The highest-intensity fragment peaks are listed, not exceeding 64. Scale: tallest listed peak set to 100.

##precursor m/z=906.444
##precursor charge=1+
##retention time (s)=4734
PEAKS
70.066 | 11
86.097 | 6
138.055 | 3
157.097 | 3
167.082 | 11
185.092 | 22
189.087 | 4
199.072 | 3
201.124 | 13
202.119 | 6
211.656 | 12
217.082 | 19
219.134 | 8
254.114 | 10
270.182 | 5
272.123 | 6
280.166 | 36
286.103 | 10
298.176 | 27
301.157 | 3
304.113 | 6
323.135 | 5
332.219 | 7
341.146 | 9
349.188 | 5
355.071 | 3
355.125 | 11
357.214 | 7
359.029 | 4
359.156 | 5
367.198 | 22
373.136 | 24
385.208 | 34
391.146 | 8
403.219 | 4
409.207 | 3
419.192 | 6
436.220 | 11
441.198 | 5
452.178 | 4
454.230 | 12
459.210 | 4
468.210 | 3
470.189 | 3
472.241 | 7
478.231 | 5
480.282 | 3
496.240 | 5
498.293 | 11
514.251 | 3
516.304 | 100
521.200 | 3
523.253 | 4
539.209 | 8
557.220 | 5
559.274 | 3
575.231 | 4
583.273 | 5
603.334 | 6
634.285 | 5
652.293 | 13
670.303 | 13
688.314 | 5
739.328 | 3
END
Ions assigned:
516.30 → y5+
280.17 → internal-PSL-H2O
385.21 → internal-SPSL
298.18 → internal-PSL
373.14 → b4-H2O+
217.08 → b2+
201.12 → y2-H2O+
670.30 → b7-H2O+
498.29 → y5-H2O+
70.07 → imm(P)
254.11 → internal-SSP-H2O
219.13 → y2+
391.15 → b4+
332.22 → y3+
272.12 → internal-SSP
304.11 → b3+
86.10 → imm(L/I)
603.33 → y6+
557.22 → b6-H2O+
688.31 → b7+
359.16 → internal-SSPS
189.09 → a2+
575.23 → b6+
470.19 → b5-H2O+
Peptide matches:
1) SESSPSLSL - 99%
Calculated mass: 905.4342 Da
Intensity explained: 59%
Backbone bonds with an ion: 5 of 8
Protein's organism: Homo sapiens
Residues the ladder does not order: S1-E2, P5-S6, S8-L9

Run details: The sample comes from Homo sapiens. Sample conditions: strain: HAP1; material: cultured cells; extract: HLA class I immunopeptides (W6/32 immunoprecipitation). No enzymatic digestion preceded the measurement of these peptides. MS instrument: Q Exactive HF | fragmentation: HCD.